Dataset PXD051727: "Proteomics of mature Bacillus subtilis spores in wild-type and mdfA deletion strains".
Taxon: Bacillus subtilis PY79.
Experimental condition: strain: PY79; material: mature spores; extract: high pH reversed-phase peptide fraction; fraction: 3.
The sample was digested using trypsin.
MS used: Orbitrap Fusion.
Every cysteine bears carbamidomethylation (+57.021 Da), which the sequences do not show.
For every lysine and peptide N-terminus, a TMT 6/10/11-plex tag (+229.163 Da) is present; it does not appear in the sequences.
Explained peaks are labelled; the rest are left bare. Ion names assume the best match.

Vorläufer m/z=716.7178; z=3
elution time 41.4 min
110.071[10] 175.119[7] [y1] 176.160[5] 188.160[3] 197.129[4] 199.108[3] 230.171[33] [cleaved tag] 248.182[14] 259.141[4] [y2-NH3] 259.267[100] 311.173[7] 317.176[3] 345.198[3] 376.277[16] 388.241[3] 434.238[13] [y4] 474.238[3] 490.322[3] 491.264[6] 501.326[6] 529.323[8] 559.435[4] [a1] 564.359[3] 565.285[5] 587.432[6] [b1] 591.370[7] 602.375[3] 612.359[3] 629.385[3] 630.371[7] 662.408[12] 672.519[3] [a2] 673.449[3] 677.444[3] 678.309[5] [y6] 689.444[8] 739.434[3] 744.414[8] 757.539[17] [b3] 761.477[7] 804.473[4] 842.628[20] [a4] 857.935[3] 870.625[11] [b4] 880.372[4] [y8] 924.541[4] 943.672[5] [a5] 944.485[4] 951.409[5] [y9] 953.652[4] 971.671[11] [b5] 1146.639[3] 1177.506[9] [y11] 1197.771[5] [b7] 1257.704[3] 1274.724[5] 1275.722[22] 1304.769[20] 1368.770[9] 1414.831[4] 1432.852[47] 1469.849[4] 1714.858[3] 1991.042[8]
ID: KLGITPEASDEDGTTR
Assignment confidence: highly likely
PTMs: only the fixed ones
Explained intensity: 28%
Backbone bonds with an ion: 9 of 15
Source protein: Uncharacterized protein YjjA (yjjA, O34394)
Residues: 109-124
Precursor neutral mass: 2147.132 Da
Order taken from the database: L2-G3, P6-E7, S9-D10, E11-D12, G13-T15